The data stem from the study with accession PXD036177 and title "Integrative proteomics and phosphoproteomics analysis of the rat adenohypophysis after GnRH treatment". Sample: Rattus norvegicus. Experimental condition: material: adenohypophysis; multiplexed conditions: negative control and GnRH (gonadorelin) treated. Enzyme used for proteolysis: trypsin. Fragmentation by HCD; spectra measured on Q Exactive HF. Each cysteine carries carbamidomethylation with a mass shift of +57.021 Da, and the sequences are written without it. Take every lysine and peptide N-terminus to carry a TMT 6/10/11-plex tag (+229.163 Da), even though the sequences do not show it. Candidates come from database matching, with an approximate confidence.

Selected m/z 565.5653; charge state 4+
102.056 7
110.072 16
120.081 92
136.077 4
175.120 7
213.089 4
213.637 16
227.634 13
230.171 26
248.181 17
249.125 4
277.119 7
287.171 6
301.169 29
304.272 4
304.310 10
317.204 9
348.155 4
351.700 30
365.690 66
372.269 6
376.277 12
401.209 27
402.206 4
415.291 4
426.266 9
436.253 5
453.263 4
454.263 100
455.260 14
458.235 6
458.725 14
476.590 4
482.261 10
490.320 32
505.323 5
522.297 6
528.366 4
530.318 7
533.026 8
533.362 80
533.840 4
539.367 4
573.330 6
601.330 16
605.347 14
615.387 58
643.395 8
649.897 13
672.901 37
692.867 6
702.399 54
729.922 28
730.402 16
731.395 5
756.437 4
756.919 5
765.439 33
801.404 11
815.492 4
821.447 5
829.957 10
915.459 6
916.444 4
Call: SHFEANN(+0.98)GKLPDNK
Estimated confidence: 90%
Runners-up: SHFEAN(+0.98)NGKLPDNK (5%)
The fragments leave the site open.
Modifications: deamidation on N7 | Chemical formula: C91[13C]12H162N23[15N]3O30 | Theoretical neutral mass: 2258.2264 Da | Precursor error: +2.5 ppm | Intensity explained: 75% | Bond coverage: 12 of 13 | Protein: Leucine--tRNA ligase, cytoplasmic (Lars1, Q5PPJ6) | Residues: 959-972 | Observed mass: 2258.232 Da
What each peak is under the best match: Imm-E at 102.056, Imm-H at 110.072, Imm-F at 120.081, internal PD at 213.089, b2++ at 227.634, cleaved tag at 230.171, internal FE-CO at 249.125, internal FE at 277.119, b3++ at 301.169, b1 at 317.204, internal FEA at 348.155, y4++ at 351.700, b4++ at 365.690, y1 at 376.277, b5++ at 401.209, internal GK at 415.291, a2 at 426.266, b2-H2O at 436.253, b2 at 454.263, b6++ at 458.235, b9+++ at 482.261, y2 at 490.320, internal N(+0.98)GK at 530.318, a3 at 573.330, b3 at 601.330, y3 at 605.347, y7++ at 615.387, internal N(+0.98)GKL at 643.395, y8++ at 672.901, y4 at 702.399, y9++ at 729.922, y10-H2O++ at 756.437, y10-NH3++ at 756.919, y10++ at 765.439, b5 at 801.404, y5 at 815.492, y11-NH3++ at 821.447, y11++ at 829.957, b6 at 915.459